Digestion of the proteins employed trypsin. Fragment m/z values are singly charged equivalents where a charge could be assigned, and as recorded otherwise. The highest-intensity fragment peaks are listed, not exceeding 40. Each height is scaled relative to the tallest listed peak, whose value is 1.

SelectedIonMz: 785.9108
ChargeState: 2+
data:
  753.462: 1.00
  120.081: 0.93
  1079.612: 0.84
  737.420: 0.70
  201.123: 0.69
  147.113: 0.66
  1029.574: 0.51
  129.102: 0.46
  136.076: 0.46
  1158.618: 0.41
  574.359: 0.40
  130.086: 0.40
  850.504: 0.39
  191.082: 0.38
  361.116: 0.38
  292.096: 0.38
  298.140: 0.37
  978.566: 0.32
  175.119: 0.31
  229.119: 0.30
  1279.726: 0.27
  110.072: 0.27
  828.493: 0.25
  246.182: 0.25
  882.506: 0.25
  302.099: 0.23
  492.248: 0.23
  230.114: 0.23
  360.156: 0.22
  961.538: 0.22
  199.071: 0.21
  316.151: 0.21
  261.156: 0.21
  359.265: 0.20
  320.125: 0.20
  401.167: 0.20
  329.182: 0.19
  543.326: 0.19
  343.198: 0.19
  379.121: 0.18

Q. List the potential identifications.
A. SGM[Oxidation]SLTQIYSQLVK
Confidence: 99%

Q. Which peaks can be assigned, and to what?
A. 1079.612 y9, 737.420 y6, 201.123 SL internal, 147.113 y1, 129.102 y1-H2O, 136.076 immonium Y, 574.359 y5, 130.086 y1-NH3, 850.504 y7, 361.116 b4-H2O, 292.096 b3, 978.566 y8, 1279.726 y11, 246.182 y2, 492.248 QIYS internal, 230.114 TQ internal, 961.538 y8-NH3, 359.265 y3, 329.182 SQL internal, 343.198 LTQ internal

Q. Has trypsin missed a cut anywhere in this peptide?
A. No missed sites.